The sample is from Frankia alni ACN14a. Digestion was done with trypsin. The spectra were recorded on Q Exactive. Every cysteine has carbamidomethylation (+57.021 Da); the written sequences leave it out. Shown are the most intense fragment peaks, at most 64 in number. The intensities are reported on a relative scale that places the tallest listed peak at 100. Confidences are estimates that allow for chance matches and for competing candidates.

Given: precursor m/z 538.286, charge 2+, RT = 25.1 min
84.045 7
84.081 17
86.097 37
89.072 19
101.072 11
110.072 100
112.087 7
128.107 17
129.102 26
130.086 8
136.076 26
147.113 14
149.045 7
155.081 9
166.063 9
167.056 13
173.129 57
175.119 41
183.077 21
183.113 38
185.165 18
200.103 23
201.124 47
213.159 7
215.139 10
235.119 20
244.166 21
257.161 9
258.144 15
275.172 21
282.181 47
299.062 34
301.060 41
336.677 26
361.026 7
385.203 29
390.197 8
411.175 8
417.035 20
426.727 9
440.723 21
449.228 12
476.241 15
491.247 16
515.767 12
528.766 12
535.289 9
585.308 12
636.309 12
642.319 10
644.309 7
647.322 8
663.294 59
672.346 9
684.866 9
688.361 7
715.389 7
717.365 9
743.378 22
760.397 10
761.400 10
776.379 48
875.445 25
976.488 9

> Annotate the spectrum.
147.113 = y1 +K, 275.172 = y2 +Q, 390.197 = y3 +D, 491.247 = y4 +T, 663.294 = y6 +GD, 776.379 = y7 +L, 875.445 = y8 +V, 976.488 = y9 +T, 201.124 = b2 +VT, 129.102 = y1-H2O, 130.086 = y1-NH3, 257.161 = y2-H2O, 258.144 = y2-NH3, 183.113 = b2-H2O, 282.181 = b3-H2O, 173.129 = a2, 84.045 = imm Q-NH3, 84.081 = imm K-NH3, 86.097 = imm L/I, 101.072 = imm Q

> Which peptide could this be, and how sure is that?
VTVLGDTDQK
Confidence: very strong, 99%
Also possible: n/a

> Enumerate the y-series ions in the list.
y1, y2, y3, y4, y6, y7, y8 and y9.

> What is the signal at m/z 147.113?
That peak, m/z 147.113, is y1: the last residue (K), charge 1+.

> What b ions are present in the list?
b2.